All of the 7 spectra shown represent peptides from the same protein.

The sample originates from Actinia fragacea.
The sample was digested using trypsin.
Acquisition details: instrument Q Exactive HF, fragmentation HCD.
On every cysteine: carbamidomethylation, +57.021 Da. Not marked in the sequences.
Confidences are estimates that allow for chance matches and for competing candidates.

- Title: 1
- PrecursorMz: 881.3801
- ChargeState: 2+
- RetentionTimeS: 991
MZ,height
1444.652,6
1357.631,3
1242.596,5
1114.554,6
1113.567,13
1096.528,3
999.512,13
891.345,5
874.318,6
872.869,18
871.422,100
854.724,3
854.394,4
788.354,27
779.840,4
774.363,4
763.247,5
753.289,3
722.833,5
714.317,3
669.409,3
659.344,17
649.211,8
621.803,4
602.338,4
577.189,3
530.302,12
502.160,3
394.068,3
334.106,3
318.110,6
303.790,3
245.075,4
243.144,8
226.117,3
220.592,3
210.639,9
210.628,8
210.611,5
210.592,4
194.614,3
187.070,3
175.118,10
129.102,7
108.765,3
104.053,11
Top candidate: ADMSDENKPDENQIR
Confidence: 90%
Alternative assignments: none found
Peaks accounted for: y7 = 871.42; y13^2 = 788.35; parent-NH3^2 = 872.87; y5 = 659.34; y8 = 999.51; y9 = 1113.57; y4 = 530.30; immonium M = 104.05; y1 = 175.12; b6 = 649.21; internal NK = 243.14; b3 = 318.11; b8-NH3 = 874.32; y12 = 1444.65; y12^2 = 722.83; b8 = 891.35; b7 = 763.25; y10 = 1242.60; internal DE = 245.08; y10^2 = 621.80; y7-NH3 = 854.39; y6 = 774.36; y13-NH3^2 = 779.84; y11 = 1357.63; y9-NH3 = 1096.53; internal DMS = 334.11; b5-H2O = 502.16; y12-NH3^2 = 714.32; b2 = 187.07

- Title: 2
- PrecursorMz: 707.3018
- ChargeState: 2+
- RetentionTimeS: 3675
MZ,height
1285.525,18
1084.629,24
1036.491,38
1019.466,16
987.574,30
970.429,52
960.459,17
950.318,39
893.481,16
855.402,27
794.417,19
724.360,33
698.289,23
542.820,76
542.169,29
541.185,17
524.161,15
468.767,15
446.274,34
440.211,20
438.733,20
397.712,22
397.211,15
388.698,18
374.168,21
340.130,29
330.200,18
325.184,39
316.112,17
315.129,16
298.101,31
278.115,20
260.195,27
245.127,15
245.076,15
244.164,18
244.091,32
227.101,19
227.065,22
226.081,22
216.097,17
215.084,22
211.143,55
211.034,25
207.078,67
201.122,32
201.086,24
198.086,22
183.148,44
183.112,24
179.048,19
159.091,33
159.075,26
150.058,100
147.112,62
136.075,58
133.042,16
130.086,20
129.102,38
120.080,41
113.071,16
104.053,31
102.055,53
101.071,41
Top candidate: QDAEDMYDWLK
Confidence: 99%
Alternative assignments: none found
Peaks accounted for: y1 = 147.11; immonium Y = 136.08; immonium E = 102.06; y7 = 970.43; a1 = 101.07; b8-H2O = 950.32; y1-H2O = 129.10; y3 = 446.27; y5 = 724.36; immonium W = 159.09; b2 = 244.09; b3-NH3 = 298.10; immonium M = 104.05; b5-NH3 = 542.17; y6 = 855.40; y2 = 260.20; parent-H2O^2 = 698.29; b2-NH3 = 227.07; b2-H2O = 226.08; y1-NH3 = 130.09; y10 = 1285.53; b5-H2O = 541.19; internal DAE = 316.11; a2 = 216.10; b3 = 315.13

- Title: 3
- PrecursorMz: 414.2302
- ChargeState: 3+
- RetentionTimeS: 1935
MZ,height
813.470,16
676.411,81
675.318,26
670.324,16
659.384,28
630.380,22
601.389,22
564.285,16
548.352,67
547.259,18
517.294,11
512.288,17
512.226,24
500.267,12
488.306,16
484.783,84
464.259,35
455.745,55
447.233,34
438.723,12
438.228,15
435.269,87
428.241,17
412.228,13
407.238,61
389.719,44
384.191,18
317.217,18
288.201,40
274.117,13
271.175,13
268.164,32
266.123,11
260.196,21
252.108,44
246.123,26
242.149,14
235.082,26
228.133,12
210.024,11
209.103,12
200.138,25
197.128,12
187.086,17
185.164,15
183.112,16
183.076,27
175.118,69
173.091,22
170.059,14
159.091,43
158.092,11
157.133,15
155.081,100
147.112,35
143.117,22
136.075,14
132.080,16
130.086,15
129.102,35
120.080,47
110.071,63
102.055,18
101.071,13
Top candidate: EALNHQLFIR
Confidence: 99%
Alternative assignments: none found
Peaks accounted for: y3 = 435.27; y5 = 676.41; y1 = 175.12; y4 = 548.35; immonium H = 110.07; y6^2 = 407.24; y7-NH3^2 = 455.75; immonium F = 120.08; internal NH = 252.11; y2 = 288.20; y7^2 = 464.26; y5-NH3 = 659.38; b2-H2O = 183.08; b6-H2O = 675.32; internal LN-CO = 200.14; a2 = 173.09; a1 = 102.06; b5-H2O = 547.26; y8-NH3^2 = 512.29; y6 = 813.47; internal QL = 242.15; immonium Q = 101.07; y2-NH3 = 271.18; internal LN = 228.13; y1-NH3 = 158.09; internal HQ = 266.12

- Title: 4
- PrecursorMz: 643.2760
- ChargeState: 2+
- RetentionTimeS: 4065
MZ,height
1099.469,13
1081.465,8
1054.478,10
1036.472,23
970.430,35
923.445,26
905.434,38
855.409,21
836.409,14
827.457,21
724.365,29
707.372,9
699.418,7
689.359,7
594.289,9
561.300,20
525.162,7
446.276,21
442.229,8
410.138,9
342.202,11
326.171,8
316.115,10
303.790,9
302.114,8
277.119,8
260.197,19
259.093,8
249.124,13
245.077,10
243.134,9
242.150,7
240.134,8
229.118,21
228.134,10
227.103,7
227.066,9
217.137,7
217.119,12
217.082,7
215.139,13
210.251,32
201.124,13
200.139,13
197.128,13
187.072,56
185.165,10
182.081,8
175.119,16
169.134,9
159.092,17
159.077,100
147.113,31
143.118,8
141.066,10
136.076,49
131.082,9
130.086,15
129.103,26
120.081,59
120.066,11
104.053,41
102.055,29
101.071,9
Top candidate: DAEDMYDWLK
Confidence: 99%
Alternative assignments: none found
Peaks accounted for: a2 = 159.08; b2 = 187.07; immonium Y = 136.08; immonium M = 104.05; y7 = 970.43; y1 = 147.11; y5 = 724.37; immonium E = 102.06; y1-H2O = 129.10; y6 = 855.41; y3 = 446.28; y4 = 561.30; y2 = 260.20; immonium W = 159.09; y1-NH3 = 130.09; y8 = 1099.47; b3 = 316.12; internal ED = 245.08; internal ED-H2O = 227.07; internal DMY = 410.14; y8-H2O = 1081.47; internal DW = 302.11; internal ED-CO = 217.08; internal DMYD = 525.16

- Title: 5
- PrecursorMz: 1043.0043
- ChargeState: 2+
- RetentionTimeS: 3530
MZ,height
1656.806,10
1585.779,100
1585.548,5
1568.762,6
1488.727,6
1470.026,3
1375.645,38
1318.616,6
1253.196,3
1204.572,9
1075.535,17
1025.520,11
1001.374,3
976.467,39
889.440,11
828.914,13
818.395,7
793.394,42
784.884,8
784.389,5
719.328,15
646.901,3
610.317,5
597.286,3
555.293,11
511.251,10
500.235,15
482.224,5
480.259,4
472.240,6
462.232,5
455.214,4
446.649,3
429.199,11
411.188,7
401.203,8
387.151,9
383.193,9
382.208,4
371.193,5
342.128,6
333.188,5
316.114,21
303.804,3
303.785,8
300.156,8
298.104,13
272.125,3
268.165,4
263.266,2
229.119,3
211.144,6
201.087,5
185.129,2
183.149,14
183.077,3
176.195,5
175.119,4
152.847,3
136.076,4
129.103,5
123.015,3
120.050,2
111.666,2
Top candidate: EADLAPIGNEVSAVQEEASR
Confidence: 99%
Alternative assignments: none found
Peaks accounted for: y15 = 1585.78; y15^2 = 793.39; y9 = 976.47; y13 = 1375.65; b3 = 316.11; y10 = 1075.54; b5 = 500.24; y6 = 719.33; internal PI-CO = 183.15; y16^2 = 828.91; b3-H2O = 298.10; y8 = 889.44; b4 = 429.20; internal PIGNE = 511.25; y16 = 1656.81; internal QEE = 387.15; y11 = 1204.57; a4 = 401.20; internal ADL = 300.16; y15-NH3^2 = 784.88; y7 = 818.40; b4-H2O = 411.19; y12 = 1318.62; internal PI = 211.14; y14 = 1488.73; a5 = 472.24; y15-NH3 = 1568.76; b2 = 201.09; y4 = 462.23; internal PIGNEV = 610.32; y3 = 333.19; internal ADLA = 371.19; y15-H2O^2 = 784.39; b5-H2O = 482.22; internal PIGN = 382.21; y1 = 175.12; internal PIG = 268.17; b6 = 597.29; b2-H2O = 183.08; internal DL = 229.12; internal LA = 185.13

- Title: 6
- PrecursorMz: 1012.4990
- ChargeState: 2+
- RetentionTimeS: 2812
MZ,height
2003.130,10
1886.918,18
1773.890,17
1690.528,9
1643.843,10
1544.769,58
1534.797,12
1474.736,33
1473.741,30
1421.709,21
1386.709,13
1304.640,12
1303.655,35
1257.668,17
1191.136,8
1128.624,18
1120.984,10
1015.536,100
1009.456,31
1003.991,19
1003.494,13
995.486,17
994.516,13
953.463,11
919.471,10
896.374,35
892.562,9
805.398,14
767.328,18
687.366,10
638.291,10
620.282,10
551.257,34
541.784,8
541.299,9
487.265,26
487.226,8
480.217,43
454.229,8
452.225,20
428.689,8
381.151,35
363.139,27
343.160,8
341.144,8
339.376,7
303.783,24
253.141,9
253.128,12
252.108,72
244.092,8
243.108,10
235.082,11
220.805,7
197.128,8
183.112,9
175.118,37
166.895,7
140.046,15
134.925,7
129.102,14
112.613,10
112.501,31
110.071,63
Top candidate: HNEVASEEIPLSLTEAER
Confidence: 99%
Alternative assignments: none found
Peaks accounted for: y9 = 1015.54; b2 = 252.11; immonium H = 110.07; y14 = 1544.77; b4 = 480.22; y1 = 175.12; b3 = 381.15; b8 = 896.37; b5 = 551.26; y13 13C = 1474.74; b9 = 1009.46; y13 = 1473.74; b3-H2O = 363.14; a4 = 452.23; parent-NH3^2 = 1003.99; y17 = 1886.92; b7 = 767.33; y10 = 1128.62; y11 = 1257.67; y7 = 805.40; y12 = 1386.71; parent-H2O^2 = 1003.49; b2-NH3 = 235.08; b6 = 638.29; b6-H2O = 620.28; y15 = 1643.84; internal NEV = 343.16; internal NE = 244.09

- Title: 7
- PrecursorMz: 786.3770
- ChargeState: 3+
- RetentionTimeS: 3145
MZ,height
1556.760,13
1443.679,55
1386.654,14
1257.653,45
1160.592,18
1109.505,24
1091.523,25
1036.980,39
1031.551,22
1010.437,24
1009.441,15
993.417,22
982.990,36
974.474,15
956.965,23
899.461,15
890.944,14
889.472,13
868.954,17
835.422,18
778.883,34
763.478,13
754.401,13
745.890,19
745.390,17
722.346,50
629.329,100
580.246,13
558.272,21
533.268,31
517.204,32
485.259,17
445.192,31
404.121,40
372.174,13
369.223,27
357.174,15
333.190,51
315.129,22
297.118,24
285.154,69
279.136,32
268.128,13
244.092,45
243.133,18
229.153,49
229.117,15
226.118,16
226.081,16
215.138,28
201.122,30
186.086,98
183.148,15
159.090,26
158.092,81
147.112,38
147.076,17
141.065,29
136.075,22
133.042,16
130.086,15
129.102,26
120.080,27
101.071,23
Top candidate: NAVCDQLIGTGHSDAATIAEWK
Confidence: 99%
Alternative assignments: none found
Peaks accounted for: y5-NH3 = 629.33; b2 = 186.09; a2 = 158.09; b3 = 285.15; y14 = 1443.68; y2 = 333.19; y14^2 = 722.35; internal DQ = 244.09; internal CDQ = 404.12; y19^2 = 1036.98; y1 = 147.11; y15^2 = 778.88; internal CDQL = 517.20; y4 = 533.27; internal TI = 215.14; y1-H2O = 129.10; immonium W = 159.09; y10 = 1091.52; y18^2 = 956.97; immonium Q = 101.07; y16^2 = 835.42; immonium C(cam) = 133.04; internal DQL = 357.17; y17^2 = 899.46; y1-NH3 = 130.09; y13 = 1386.65; y17-NH3^2 = 890.94; y15 = 1556.76; b3-NH3 = 268.13; y8 = 889.47

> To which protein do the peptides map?
Spectrin beta chain (LOC116290061, A0A6P8HCV3, Actinia tenebrosa).